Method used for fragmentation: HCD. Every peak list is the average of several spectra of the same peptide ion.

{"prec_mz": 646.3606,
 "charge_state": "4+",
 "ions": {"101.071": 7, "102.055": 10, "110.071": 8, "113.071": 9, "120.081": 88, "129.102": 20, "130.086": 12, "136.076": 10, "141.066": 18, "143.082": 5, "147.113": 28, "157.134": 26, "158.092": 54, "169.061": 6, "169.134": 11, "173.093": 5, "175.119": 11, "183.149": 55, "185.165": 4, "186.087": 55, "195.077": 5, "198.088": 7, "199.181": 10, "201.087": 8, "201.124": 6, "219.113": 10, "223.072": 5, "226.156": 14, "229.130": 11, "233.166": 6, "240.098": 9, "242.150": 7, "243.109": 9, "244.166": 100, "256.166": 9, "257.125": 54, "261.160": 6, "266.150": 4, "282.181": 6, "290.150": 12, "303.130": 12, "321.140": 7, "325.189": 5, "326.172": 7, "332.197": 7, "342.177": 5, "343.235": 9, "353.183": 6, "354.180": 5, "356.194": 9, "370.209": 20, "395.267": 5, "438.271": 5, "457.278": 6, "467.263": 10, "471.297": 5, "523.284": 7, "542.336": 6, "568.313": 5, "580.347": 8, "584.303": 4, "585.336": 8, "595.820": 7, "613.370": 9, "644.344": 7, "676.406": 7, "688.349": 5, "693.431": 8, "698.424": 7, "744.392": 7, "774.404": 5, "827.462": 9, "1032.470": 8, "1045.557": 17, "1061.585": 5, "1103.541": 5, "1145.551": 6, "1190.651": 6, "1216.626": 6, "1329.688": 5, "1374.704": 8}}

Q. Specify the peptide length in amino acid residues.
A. It has 24 residues.

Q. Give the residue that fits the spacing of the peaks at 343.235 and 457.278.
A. The spacing of 114.043 matches asparagine (N), whose residue mass is 114.043.

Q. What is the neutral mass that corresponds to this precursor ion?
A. The calculation (m/z − 1.00728) × 4 returns 2581.413 Da.

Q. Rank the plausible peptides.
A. NAALPILFAALLAEEPVEIQNVPK + a sodium ion in place of a proton (+21.982 Da) (site open), probability 0.99

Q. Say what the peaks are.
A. 101.071 (imm. Q), 102.055 (imm. E), 120.081 (imm. F), 129.102 (y1-18), 130.086 (y1-17), 143.082 (int. AA), 147.113 (y1), 158.092 (a2), 169.061 (b2-17), 173.093 (int. AE-28), 186.087 (b2), 201.087 (int. AE), 219.113 (int. FA), 226.156 (y2-18), 229.130 (a3), 233.166 (int. LF-28), 240.098 (b3-17), 242.150 (int. IQ), 243.109 (int. QN), 244.166 (y2), 256.166 (int. AAL), 257.125 (b3), 261.160 (int. LF), 282.181 (int. ALP), 290.150 (int. FAA), 326.172 (int. EPV), 332.197 (int. LFA), 342.177 (int. QNV), 343.235 (y3), 353.183 (b4-17), 356.194 (int. IQN), 370.209 (b4), 395.267 (int. ALPI), 457.278 (y4), 467.263 (b5), 471.297 (int. PILF), 523.284 (y9^2+), 542.336 (int. PILFA), 568.313 (y5-17), 580.347 (b6), 585.336 (y5), 613.370 (int. PILFAA), 676.406 (b7-17), 693.431 (b7), 698.424 (y6), 744.392 (y13^2+), 1045.557 (y9)